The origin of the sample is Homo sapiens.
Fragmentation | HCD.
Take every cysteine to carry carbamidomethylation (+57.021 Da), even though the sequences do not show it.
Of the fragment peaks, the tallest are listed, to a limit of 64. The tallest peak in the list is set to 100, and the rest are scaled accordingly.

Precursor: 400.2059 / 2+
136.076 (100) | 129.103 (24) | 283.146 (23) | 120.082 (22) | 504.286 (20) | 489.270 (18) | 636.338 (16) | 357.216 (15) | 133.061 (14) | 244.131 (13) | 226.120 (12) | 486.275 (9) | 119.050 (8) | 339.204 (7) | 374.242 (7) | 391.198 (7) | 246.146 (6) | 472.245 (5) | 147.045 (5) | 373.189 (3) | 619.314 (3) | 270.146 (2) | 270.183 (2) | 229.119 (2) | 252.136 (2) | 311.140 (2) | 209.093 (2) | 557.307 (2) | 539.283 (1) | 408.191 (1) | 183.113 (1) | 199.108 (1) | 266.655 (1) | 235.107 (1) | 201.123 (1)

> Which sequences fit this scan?
1) YFDKLN [99%]

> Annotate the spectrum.
133.06 y1, 246.15 y2, 374.24 y3, 489.27 y4, 636.34 y5, 311.14 b2, 229.12 y2-NH3, 357.22 y3-NH3, 472.25 y4-NH3, 619.31 y5-NH3, 283.15 a2, 391.20 precursor-H2O++, 244.13 int DK, 504.29 int FDKL, 120.08 immonium F, 136.08 immonium Y

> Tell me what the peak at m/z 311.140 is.
The annotation at m/z 311.140 is b2, which stands for the first 2 residues (YF), charge 1+.

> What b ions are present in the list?
b2.

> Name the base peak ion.
The ion immonium Y gives the peak at m/z 136.076; it corresponds to the immonium ion of tyrosine.